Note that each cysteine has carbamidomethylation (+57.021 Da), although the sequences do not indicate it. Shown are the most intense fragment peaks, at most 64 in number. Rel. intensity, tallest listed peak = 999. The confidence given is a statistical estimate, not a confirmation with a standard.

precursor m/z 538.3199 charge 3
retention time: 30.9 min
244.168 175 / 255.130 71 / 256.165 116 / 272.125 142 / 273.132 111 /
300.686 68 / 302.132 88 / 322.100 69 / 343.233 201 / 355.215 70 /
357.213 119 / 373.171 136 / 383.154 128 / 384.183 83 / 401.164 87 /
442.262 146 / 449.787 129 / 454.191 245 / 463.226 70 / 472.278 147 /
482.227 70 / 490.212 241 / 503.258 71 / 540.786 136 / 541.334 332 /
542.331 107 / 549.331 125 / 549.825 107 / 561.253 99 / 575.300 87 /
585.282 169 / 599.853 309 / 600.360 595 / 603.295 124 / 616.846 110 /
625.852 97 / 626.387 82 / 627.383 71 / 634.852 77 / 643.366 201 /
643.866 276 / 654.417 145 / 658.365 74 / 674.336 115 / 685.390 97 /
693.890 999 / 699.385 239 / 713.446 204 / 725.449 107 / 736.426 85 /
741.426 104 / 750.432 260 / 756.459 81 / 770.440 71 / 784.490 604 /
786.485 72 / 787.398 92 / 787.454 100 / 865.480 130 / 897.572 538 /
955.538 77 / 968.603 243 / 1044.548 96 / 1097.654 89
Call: IITSTEALALKEVPK - near certain, 99%
Elemental formula: C73H129N17O23
Calculated monoisotopic mass: 1611.9447 Da
Error: -4.2 ppm
Share of listed intensity explained: 55%
Bond coverage: 13 of 14
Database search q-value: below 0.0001
Neutral mass: 1611.938 Da
Order not shown by the fragments: P14-K15
Interpreted peaks: 693.890: y13^2, 784.490: y7, 600.360: y5, 897.572: y8, 599.853: y11^2, 643.866: y12^2 iso1, 750.432: y14^2, 968.603: y9, 713.446: y6, 343.233: y3, 643.366: y12^2, 244.168: y2, 472.278: y4, 442.262: int. ALKE, 549.331: y10^2, 357.213: int. KEV, 256.165: int. ALA, 741.426: y14-H2O^2, 685.390: b13^2, 1097.654: y10, 302.132: int. TEA, 634.852: y12-NH3^2, 300.686: y5^2

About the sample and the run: Origin (species): Flavobacterium sp. F52. The digesting enzyme was trypsin. MS used: Orbitrap Fusion.